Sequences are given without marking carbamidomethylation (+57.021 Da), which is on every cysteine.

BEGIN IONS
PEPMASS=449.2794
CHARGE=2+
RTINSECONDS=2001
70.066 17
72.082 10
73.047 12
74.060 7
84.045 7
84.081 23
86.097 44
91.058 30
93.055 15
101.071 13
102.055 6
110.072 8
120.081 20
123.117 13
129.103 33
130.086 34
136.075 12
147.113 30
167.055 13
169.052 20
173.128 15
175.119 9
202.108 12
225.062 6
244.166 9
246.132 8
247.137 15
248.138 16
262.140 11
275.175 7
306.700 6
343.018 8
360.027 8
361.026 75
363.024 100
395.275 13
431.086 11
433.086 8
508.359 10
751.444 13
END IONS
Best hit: (+26.02)-RLVIQDK
Confidence in the match: 0.75
Assigned peaks: immonium V at 72.082 | immonium Q-NH3 at 84.045 | immonium K-NH3 at 84.081 | immonium L/I at 86.097 | immonium Q at 101.071 | y1-H2O at 129.103 | y1-NH3 at 130.086 | y1 at 147.113 | y2 at 262.140 | b3 at 395.275 | b4 at 508.359 | b6 at 751.444

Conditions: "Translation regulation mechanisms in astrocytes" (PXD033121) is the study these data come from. Sample origin: Mus musculus. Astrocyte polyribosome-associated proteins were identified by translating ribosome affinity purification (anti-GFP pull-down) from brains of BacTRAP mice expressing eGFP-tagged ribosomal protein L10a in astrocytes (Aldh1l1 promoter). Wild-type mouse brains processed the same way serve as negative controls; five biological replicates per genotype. The proteins underwent trypsin digestion. Spectra were recorded on Q Exactive HF using HCD fragmentation.